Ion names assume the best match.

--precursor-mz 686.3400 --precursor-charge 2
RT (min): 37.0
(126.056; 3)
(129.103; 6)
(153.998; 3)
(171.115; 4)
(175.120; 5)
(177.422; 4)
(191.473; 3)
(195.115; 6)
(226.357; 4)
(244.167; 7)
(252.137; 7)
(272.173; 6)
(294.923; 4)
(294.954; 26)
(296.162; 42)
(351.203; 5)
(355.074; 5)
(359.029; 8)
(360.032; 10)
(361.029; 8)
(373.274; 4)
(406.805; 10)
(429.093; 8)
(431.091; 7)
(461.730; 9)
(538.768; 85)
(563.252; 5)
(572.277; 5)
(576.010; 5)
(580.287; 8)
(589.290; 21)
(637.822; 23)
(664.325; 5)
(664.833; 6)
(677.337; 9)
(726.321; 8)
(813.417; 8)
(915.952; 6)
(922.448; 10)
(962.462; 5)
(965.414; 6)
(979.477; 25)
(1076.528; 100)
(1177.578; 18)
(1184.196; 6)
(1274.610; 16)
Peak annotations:
1076.528 y(9)
538.768 y(9)^2
296.162 b(3)
979.477 y(8)
637.822 y(11)^2
589.290 y(10)^2
1177.578 y(10)
1274.610 y(11)
922.448 y(7)
677.337 precursor-18^2
461.730 y(7)^2
580.287 y(10)-18^2
726.321 y(5)
252.137 int. PGP
195.115 b(2)
962.462 y(8)-17
175.120 y(1)
351.203 int. PGPV
Ranked matches:
1. PPTPGPVYEQMR (90%)
Mods: none
Theoretical neutral mass: 1370.6653 Da
Protein: Cas scaffolding protein family member 4 (CASS4, Q9NQ75)
Location: 106-117

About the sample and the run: Sample species: Homo sapiens. The proteins underwent trypsin digestion. How were the ions fragmented? By HCD.